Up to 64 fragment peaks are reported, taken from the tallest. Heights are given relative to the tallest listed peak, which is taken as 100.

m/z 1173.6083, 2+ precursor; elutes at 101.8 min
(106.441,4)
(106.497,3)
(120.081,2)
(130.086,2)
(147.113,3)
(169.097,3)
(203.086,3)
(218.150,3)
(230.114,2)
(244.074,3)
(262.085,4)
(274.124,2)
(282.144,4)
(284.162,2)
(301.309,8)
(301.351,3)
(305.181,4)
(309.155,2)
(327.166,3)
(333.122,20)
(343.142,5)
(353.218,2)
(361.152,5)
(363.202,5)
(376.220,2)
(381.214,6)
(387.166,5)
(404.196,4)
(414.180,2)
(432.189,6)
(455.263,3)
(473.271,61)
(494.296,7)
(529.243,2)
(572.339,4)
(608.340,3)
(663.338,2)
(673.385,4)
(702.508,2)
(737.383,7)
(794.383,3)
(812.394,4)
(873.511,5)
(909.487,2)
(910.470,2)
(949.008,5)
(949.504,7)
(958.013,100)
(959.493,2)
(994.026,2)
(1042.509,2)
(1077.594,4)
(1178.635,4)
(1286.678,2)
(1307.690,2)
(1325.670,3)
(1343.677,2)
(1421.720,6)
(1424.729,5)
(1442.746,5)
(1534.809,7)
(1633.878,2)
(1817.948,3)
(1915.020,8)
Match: VCSAAPPSVLNETGFSLTVPASAK, confident
Mods: none
Formula: C103H168N26O34S
Calculated mass: 2345.1937 Da
Precursor mass error: +3.6 ppm
Explained intensity: 83%
Backbone bonds with an ion: 18 of 23
From protein: Reticulon-3 (Rtn3, Q9ES97)
Species: Mus musculus
Observed mass: 2345.202 Da
Fragment ions:
(106.441,4) "?"
(106.497,3) "?"
(120.081,2) "Imm-F"
(130.086,2) "y1-NH3"
(147.113,3) "y1"
(169.097,3) "int(AP)"
(203.086,3) "b2"
(218.150,3) "y2"
(230.114,2) "int(SAA)"
(244.074,3) "int(CSA-H2O)"
(262.085,4) "int(CSA)"
(274.124,2) "?"
(282.144,4) "int(PPS)"
(284.162,2) "int(PSV)"
(301.309,8) "?"
(301.351,3) "?"
(305.181,4) "y3"
(309.155,2) "?"
(327.166,3) "int(SAAP)"
(333.122,20) "int(CSAA)"
(343.142,5) "b4-H2O"
(353.218,2) "?"
(361.152,5) "b4"
(363.202,5) "?"
(376.220,2) "y4"
(381.214,6) "int(PPSV)"
(387.166,5) "?"
(404.196,4) "a5"
(414.180,2) "b5-H2O"
(432.189,6) "b5"
(455.263,3) "y5-H2O"
(473.271,61) "y5"
(494.296,7) "int(PPSVL)"
(529.243,2) "b6"
(572.339,4) "y6"
(608.340,3) "int(PPSVLN)"
(663.338,2) "?"
(673.385,4) "y7"
(702.508,2) "?"
(737.383,7) "?"
(794.383,3) "b9-H2O"
(812.394,4) "b9"
(873.511,5) "y9"
(909.487,2) "y18++"
(910.470,2) "?"
(949.008,5) "y19-H2O++"
(949.504,7) "y19-NH3++"
(958.013,100) "y19++"
(959.493,2) "?"
(994.026,2) "?"
(1042.509,2) "?"
(1077.594,4) "y11"
(1178.635,4) "y12"
(1286.678,2) "?"
(1307.690,2) "y13"
(1325.670,3) "?"
(1343.677,2) "?"
(1421.720,6) "y14"
(1424.729,5) "?"
(1442.746,5) "?"
(1534.809,7) "y15"
(1633.878,2) "y16"
(1817.948,3) "y18"
(1915.020,8) "y19"

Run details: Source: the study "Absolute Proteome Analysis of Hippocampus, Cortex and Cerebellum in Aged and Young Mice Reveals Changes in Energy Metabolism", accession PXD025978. Organism(s): Mus musculus. Conditions of this sample: strain: C57BL/10J; extract: SDS lysate, MED FASP LysC and trypsin digest. The proteins underwent trypsin digestion. These are HCD spectra acquired on Q Exactive HF.